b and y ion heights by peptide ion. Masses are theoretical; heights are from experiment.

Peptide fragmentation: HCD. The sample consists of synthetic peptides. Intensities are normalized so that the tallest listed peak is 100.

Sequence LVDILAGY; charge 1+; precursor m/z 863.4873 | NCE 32
mz:328.187 ab:100.0 "b3", mz:441.271 ab:40.0 "b4", mz:213.160 ab:13.0 "b2", mz:239.103 ab:7.0 "y2", mz:554.355 ab:7.0 "b5", mz:310.140 ab:4.0 "y3", mz:182.081 ab:3.0 "y1", mz:625.392 ab:2.0 "b6"

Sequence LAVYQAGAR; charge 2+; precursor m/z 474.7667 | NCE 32
mz:665.337 ab:100.0 "y6", mz:764.405 ab:70.0 "y7", mz:185.128 ab:66.0 "b2", mz:502.273 ab:48.0 "y5", mz:835.442 ab:32.0 "y8", mz:374.215 ab:30.0 "y4", mz:284.197 ab:12.0 "b3", mz:303.178 ab:11.0 "y3",
mz:175.119 ab:8.0 "y1", mz:333.172 ab:6.0 "y6²⁺", mz:382.706 ab:2.0 "y7²⁺", mz:246.156 ab:1.0 "y2"

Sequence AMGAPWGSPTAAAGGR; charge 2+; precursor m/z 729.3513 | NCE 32
mz:564.283 ab:100.0 "y12²⁺", mz:1127.559 ab:99.0 "y12", mz:844.427 ab:74.0 "y10", mz:260.106 ab:70.0 "b3", mz:700.374 ab:63.0 "y8", mz:1030.506 ab:27.0 "y11", mz:787.406 ab:20.0 "y9", mz:428.196 ab:17.0 "b5",
mz:331.143 ab:16.0 "b4", mz:203.085 ab:14.0 "b2", mz:360.199 ab:6.0 "y4", mz:431.236 ab:6.0 "y5", mz:1255.618 ab:6.0 "y14", mz:289.162 ab:5.0 "y3", mz:515.757 ab:5.0 "y11²⁺", mz:502.273 ab:4.0 "y6",
mz:599.802 ab:4.0 "y13²⁺", mz:175.119 ab:3.0 "y1", mz:603.321 ab:3.0 "y7", mz:350.690 ab:2.0 "y8²⁺", mz:614.276 ab:2.0 "b6", mz:671.297 ab:2.0 "b7", mz:693.833 ab:2.0 "y15²⁺", mz:758.329 ab:2.0 "b8"

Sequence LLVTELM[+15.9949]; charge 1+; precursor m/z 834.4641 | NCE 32
mz:279.137 ab:100.0 "y2", mz:227.175 ab:67.0 "b2", mz:166.053 ab:61.0 "y1", mz:509.228 ab:27.0 "y4", mz:556.334 ab:23.0 "b5", mz:326.244 ab:17.0 "b3", mz:427.292 ab:14.0 "b4", mz:608.296 ab:7.0 "y5",
mz:408.180 ab:6.0 "y3", mz:669.418 ab:5.0 "b6"

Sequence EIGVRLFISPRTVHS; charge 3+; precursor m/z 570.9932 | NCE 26
mz:734.923 ab:100.0 "y13²⁺", mz:803.465 ab:9.0 "b14²⁺", mz:243.109 ab:7.0 "y2", mz:696.379 ab:6.0 "y6", mz:783.411 ab:5.0 "y7", mz:106.050 ab:4.0 "y1", mz:243.134 ab:4.0 "b2", mz:392.209 ab:4.0 "y7²⁺",
mz:348.693 ab:3.0 "y6²⁺", mz:791.465 ab:3.0 "y14²⁺", mz:815.477 ab:3.0 "b7", mz:448.751 ab:2.0 "y8²⁺", mz:555.325 ab:2.0 "b5", mz:656.878 ab:2.0 "y11²⁺", mz:668.409 ab:2.0 "b6", mz:928.561 ab:2.0 "b8",
mz:464.784 ab:1.0 "b8²⁺", mz:578.827 ab:1.0 "y10²⁺", mz:896.495 ab:1.0 "y8"

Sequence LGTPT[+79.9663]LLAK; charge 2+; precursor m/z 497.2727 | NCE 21
mz:722.385 ab:100.0 "y6", mz:272.160 ab:56.0 "b3", mz:412.220 ab:56.0 "y7²⁺", mz:880.454 ab:46.0 "y8", mz:171.113 ab:27.0 "b2", mz:361.696 ab:26.0 "y6²⁺", mz:823.432 ab:24.0 "y7", mz:218.150 ab:13.0 "y2",
mz:147.113 ab:11.0 "y1", mz:444.318 ab:8.0 "y4", mz:331.234 ab:6.0 "y3", mz:847.432 ab:3.0 "b8", mz:663.311 ab:2.0 "b6", mz:776.395 ab:2.0 "b7", mz:550.227 ab:1.0 "b5"

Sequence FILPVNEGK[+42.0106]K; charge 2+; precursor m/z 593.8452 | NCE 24
mz:813.451 ab:100.0 "b7", mz:261.160 ab:62.0 "b2", mz:463.769 ab:47.0 "y8²⁺", mz:926.531 ab:36.0 "y8", mz:407.227 ab:24.0 "y7²⁺", mz:374.240 ab:21.0 "y3", mz:617.325 ab:4.0 "y5", mz:716.394 ab:3.0 "y6",
mz:147.113 ab:1.0 "y1"